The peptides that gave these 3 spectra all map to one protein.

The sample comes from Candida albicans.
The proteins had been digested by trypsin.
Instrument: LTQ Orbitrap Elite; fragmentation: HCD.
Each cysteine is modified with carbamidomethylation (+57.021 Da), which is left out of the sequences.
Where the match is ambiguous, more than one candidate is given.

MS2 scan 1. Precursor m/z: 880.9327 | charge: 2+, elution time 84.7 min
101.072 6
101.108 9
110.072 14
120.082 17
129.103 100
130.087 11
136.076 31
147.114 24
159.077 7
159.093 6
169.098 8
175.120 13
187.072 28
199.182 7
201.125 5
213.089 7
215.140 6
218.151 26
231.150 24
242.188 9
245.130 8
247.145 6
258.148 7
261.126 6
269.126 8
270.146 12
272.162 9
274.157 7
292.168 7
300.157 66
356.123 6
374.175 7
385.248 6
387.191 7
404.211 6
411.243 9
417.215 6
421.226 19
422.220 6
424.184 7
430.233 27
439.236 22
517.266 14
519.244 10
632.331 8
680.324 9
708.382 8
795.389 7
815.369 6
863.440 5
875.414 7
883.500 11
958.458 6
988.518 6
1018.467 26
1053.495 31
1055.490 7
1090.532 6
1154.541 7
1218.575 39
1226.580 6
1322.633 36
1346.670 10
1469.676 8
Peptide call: KYFPATPFEYSPDAK [99%]
Fragment assignments:
101.072 6 n/a
101.108 9 a1
110.072 14 n/a
120.082 17 imm F
129.103 100 y1-18
130.087 11 y1-17
136.076 31 imm Y
147.114 24 y1
159.077 7 n/a
159.093 6 n/a
169.098 8 n/a
175.120 13 n/a
187.072 28 n/a
199.182 7 n/a
201.125 5 y2-17
213.089 7 n/a
215.140 6 n/a
218.151 26 y2
231.150 24 n/a
242.188 9 n/a
245.130 8 n/a
247.145 6 n/a
258.148 7 n/a
261.126 6 n/a
269.126 8 n/a
270.146 12 int(PAT)
272.162 9 n/a
274.157 7 b2-18
292.168 7 b2
300.157 66 n/a
356.123 6 n/a
374.175 7 int(PFE)
385.248 6 n/a
387.191 7 n/a
404.211 6 n/a
411.243 9 a3
417.215 6 int(FPAT)
421.226 19 b3-18
422.220 6 n/a
424.184 7 n/a
430.233 27 y4
439.236 22 b3
517.266 14 y5
519.244 10 n/a
632.331 8 n/a
680.324 9 y6
708.382 8 b6
795.389 7 n/a
815.369 6 n/a
863.440 5 n/a
875.414 7 n/a
883.500 11 n/a
958.458 6 n/a
988.518 6 n/a
1018.467 26 n/a
1053.495 31 y9
1055.490 7 n/a
1090.532 6 n/a
1154.541 7 y10
1218.575 39 n/a
1226.580 6 n/a
1322.633 36 y12
1346.670 10 n/a
1469.676 8 n/a
Further peaks fit a co-eluting peptide: GELIKPYYYLDQEK (2+), giving 187.072 is b2, 300.157 is b3, 519.244 is y4, 632.331 is y5, 795.389 is y6, 958.458 is y7, 1218.575 is y9, 1346.670 is y10

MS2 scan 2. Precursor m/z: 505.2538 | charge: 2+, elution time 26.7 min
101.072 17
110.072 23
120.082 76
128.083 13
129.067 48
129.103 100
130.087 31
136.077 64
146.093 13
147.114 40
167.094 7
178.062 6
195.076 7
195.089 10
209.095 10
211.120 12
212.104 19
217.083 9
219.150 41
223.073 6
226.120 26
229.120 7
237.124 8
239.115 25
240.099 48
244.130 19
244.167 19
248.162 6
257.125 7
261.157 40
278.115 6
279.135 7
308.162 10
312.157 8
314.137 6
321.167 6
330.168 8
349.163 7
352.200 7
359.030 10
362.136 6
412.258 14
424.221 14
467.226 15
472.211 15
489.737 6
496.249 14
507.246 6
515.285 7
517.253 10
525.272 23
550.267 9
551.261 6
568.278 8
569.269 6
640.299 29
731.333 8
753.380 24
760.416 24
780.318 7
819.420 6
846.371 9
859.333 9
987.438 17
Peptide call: QQLDTYNK [99%]
Fragment assignments:
101.072 17 a1
110.072 23 n/a
120.082 76 n/a
128.083 13 n/a
129.067 48 n/a
129.103 100 y1-18
130.087 31 y1-17
136.077 64 imm Y
146.093 13 n/a
147.114 40 y1
167.094 7 n/a
178.062 6 n/a
195.076 7 n/a
195.089 10 n/a
209.095 10 n/a
211.120 12 n/a
212.104 19 n/a
217.083 9 n/a
219.150 41 n/a
223.073 6 n/a
226.120 26 n/a
229.120 7 n/a
237.124 8 n/a
239.115 25 b2-18
240.099 48 b2-17
244.130 19 y2-17
244.167 19 n/a
248.162 6 n/a
257.125 7 b2
261.157 40 y2
278.115 6 n/a
279.135 7 n/a
308.162 10 n/a
312.157 8 int(LDT-18)
314.137 6 n/a
321.167 6 n/a
330.168 8 int(LDT)
349.163 7 n/a
352.200 7 b3-18
359.030 10 n/a
362.136 6 n/a
412.258 14 n/a
424.221 14 y3
467.226 15 b4-18
472.211 15 n/a
489.737 6 n/a
496.249 14 precursor-18^2
507.246 6 n/a
515.285 7 n/a
517.253 10 n/a
525.272 23 y4
550.267 9 n/a
551.261 6 n/a
568.278 8 b5-18
569.269 6 n/a
640.299 29 y5
731.333 8 b6-18
753.380 24 y6
760.416 24 n/a
780.318 7 n/a
819.420 6 n/a
846.371 9 b7-17
859.333 9 n/a
987.438 17 n/a

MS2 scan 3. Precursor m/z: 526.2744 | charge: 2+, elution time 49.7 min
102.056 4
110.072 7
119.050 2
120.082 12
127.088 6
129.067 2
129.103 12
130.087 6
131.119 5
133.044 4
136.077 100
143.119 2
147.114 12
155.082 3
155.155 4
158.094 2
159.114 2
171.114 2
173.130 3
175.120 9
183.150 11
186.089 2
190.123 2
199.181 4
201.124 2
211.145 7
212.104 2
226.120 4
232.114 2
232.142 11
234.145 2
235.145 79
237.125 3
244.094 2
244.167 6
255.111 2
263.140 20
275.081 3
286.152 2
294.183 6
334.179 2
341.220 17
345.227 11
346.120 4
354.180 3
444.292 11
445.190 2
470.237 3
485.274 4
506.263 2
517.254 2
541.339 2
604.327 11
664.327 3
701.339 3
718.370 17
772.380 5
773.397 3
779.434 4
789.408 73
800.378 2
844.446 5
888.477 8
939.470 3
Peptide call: YVANCVLGR [99%]
Fragment assignments:
102.056 4 n/a
110.072 7 n/a
119.050 2 n/a
120.082 12 n/a
127.088 6 n/a
129.067 2 n/a
129.103 12 n/a
130.087 6 n/a
131.119 5 n/a
133.044 4 imm C(cam)
136.077 100 imm Y
143.119 2 int(VA-28)
147.114 12 n/a
155.082 3 n/a
155.155 4 n/a
158.094 2 y1-17
159.114 2 n/a
171.114 2 int(VA)
173.130 3 n/a
175.120 9 y1
183.150 11 n/a
186.089 2 int(AN)
190.123 2 n/a
199.181 4 n/a
201.124 2 n/a
211.145 7 n/a
212.104 2 n/a
226.120 4 n/a
232.114 2 n/a
232.142 11 y2
234.145 2 n/a
235.145 79 a2
237.125 3 n/a
244.094 2 n/a
244.167 6 n/a
255.111 2 n/a
263.140 20 b2
275.081 3 int(NC)
286.152 2 n/a
294.183 6 n/a
334.179 2 b3
341.220 17 n/a
345.227 11 y3
346.120 4 int(ANC)
354.180 3 n/a
444.292 11 y4
445.190 2 int(VANC)
470.237 3 n/a
485.274 4 n/a
506.263 2 n/a
517.254 2 n/a
541.339 2 n/a
604.327 11 y5
664.327 3 n/a
701.339 3 y6-17
718.370 17 y6
772.380 5 y7-17
773.397 3 n/a
779.434 4 n/a
789.408 73 y7
800.378 2 n/a
844.446 5 n/a
888.477 8 y8
939.470 3 n/a

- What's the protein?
  Fumarate reductase (OSM2, Q5AKX2).

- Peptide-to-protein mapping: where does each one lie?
  QQLDTYNK (372-379), KYFPATPFEYSPDAK (392-406), YVANCVLGR (630-638).

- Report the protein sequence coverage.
  Out of 648 residues, 32; that is 5%.